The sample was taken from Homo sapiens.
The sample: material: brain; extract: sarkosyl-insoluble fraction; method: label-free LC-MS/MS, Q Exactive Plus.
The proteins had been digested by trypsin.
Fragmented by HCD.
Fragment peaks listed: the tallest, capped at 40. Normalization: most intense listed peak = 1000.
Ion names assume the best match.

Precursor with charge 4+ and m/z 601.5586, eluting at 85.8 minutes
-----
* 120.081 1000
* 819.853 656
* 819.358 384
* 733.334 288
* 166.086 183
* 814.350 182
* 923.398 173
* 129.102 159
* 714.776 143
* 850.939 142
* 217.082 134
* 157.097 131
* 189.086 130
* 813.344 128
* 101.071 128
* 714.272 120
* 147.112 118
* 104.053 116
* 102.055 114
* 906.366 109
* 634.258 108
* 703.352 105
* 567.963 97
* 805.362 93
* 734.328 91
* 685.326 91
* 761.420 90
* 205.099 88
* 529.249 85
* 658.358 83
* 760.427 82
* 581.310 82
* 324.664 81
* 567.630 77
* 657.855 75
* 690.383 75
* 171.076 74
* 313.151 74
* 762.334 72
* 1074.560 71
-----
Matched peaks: 147.112 y1, 1074.560 y10, 581.310 y11^2, 850.939 y16^2, 567.630 y16^3, 703.352 b7, 129.102 y1-H2O, 101.071 immonium Q, 104.053 immonium M, 567.963 y16^3 iso1
Interpretation: GPHSPQVPSQVQSPMTSRLNAGK (0.60)
Precursor neutral mass: 2402.205 Da